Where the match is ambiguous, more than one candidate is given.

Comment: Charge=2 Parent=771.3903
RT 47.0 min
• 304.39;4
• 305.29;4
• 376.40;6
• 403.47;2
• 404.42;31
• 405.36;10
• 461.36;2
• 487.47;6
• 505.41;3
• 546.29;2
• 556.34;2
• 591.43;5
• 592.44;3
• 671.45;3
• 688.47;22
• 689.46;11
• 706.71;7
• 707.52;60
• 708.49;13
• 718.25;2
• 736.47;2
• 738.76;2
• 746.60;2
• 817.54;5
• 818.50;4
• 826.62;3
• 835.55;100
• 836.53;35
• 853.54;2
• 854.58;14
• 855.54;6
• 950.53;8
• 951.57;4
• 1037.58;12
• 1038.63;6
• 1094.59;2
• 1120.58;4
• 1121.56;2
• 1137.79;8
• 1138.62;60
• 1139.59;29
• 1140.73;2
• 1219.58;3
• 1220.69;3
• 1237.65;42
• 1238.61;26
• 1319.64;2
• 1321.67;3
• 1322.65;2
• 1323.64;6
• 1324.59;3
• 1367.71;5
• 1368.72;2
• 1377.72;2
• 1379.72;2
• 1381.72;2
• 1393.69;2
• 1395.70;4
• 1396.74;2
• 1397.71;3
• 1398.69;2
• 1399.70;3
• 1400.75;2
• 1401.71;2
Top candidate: [+304.2054]-VTSDFPGETER
Reliability: 99%
Elemental formula: C59[13C]7H104N17[15N]O24 | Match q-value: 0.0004 | Measured neutral mass: 1540.766 Da | Residues whose order the peaks leave open: G7-E8
Peaks accounted for:
304.39	y_2
405.36	y_3
591.43	y_5
688.47	y_6
835.55	y_7
950.53	y_8
1037.58	y_9
1138.62	y_10
404.42	b_1
505.41	b_2
592.44	b_3
707.52	b_4
854.58	b_5
1137.79	b_8
1367.71	b_10
671.45	y_6-NH3
817.54	y_7-H2O
1120.58	y_10-H2O
487.47	b_2-H2O
376.40	a_1
826.62	a_5
708.49	b_4 M+1
836.53	y_7 M+1
855.54	b_5 M+1
1038.63	y_9 M+1
1139.59	y_10 M+1
1368.72	b_10 M+1

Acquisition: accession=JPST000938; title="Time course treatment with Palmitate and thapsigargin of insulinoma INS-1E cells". Taxonomy: Rattus rattus. Conditions of this sample: material: INS-1E insulinoma cells; strain: INS-1E. The protease used was trypsin. MS2 spectra: CID, acquired on LTQ Orbitrap Velos. Fragment masses are of low resolution, good to about 0.5 m/z.